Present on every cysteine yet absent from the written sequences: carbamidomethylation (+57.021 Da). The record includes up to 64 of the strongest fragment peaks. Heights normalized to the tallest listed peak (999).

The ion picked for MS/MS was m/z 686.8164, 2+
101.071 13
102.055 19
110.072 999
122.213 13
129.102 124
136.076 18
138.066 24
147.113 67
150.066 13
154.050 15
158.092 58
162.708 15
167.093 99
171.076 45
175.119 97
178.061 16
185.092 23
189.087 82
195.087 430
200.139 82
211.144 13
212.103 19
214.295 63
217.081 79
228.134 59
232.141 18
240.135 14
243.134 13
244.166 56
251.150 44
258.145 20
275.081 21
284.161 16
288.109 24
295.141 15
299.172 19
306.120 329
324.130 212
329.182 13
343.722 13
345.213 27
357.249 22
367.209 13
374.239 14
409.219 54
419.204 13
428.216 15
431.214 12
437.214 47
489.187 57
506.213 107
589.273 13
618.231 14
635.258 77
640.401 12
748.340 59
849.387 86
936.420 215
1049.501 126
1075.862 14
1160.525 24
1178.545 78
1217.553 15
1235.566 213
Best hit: HGEISTLENCGR
Estimated probability: 99%
Mods: only the fixed ones; Monoisotopic mass: 1371.6201 Da; Bonds covered: 10 of 11; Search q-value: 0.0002; Protein: Cytosine deaminase (FCY1, Q12178); Species: Saccharomyces cerevisiae; Measured neutral mass: 1371.618 Da; Termini: one end was not made by the enzyme
Fragment ions: Imm-H at 110.072 | b2 at 195.087 | b3-18 at 306.120 | y8 at 936.420 | y11 at 1235.566 | b3 at 324.130 | y9 at 1049.501 | y4 at 506.213 | a2 at 167.093 | y1 at 175.119 | y7 at 849.387 | int(ST) at 189.087 | y10 at 1178.545 | y5 at 635.258 | y6 at 748.340 | y1-17 at 158.092 | y4-17 at 489.187 | a4 at 409.219 | b4 at 437.214 | int(ST-18) at 171.076 | y10-18 at 1160.525 | int(NC) at 275.081 | Imm-E at 102.055 | y2 at 232.141 | y11-18 at 1217.553 | y5-17 at 618.231 | b4-18 at 419.204 | int(EI) at 243.134 | int(EIST) at 431.214

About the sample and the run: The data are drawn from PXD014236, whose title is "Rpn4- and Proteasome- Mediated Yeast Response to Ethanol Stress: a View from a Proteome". Sample from Saccharomyces cerevisiae. Sample details: medium: YPD. The protein sample was treated with trypsin for digestion. The data come from Q Exactive HF.